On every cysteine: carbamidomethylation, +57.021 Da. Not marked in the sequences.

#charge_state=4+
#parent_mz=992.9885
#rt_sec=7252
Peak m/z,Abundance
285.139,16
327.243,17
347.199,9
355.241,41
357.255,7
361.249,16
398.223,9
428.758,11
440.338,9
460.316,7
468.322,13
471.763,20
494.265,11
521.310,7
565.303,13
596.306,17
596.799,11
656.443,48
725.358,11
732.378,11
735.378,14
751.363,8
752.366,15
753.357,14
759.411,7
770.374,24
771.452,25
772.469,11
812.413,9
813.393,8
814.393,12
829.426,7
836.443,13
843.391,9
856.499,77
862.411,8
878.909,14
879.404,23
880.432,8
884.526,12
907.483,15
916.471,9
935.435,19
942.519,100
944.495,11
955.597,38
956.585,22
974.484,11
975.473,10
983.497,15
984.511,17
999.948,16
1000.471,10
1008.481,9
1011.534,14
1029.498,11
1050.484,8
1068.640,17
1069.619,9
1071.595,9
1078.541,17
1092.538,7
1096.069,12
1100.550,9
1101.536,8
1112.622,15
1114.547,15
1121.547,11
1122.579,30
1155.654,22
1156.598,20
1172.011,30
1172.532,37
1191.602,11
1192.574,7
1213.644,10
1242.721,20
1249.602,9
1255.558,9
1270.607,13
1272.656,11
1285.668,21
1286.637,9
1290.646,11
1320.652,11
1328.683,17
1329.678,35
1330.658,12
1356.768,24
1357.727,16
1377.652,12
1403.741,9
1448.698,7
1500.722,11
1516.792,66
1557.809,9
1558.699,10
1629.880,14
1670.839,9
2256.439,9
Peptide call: FHINWDNNMDRLEAIETQDPSLGCGLPLNCTPIK (strong)
Mass error: +14.9 ppm
Source protein: Histone chaperone ASF1B (ASF1B, Q9NVP2)
Protein positions: 149-182
Measured neutral mass: 3967.925 Da
Identified fragments: 285.14 (b2) | 357.26 (y3) | 398.22 (b3) | 471.76 (y8++) | 494.27 (b4-H2O) | 732.38 (y6) | 843.39 (b13++) | 878.91 (b14++) | 879.40 (b14++ iso1) | 935.44 (b15++) | 942.52 (y8) | 999.95 (b16++) | 1050.48 (b17++) | 1112.62 (y10) | 1172.01 (b19++) | 1255.56 (b21-NH3++) | 1272.66 (y11) | 1329.68 (y12)

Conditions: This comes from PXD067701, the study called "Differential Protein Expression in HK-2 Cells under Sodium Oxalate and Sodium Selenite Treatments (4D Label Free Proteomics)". The sample was prepared from Homo sapiens. Recorded for this sample: strain: HK-2; material: cells. Digestion enzyme: trypsin. MS instrument: Q Exactive | fragmentation: HCD.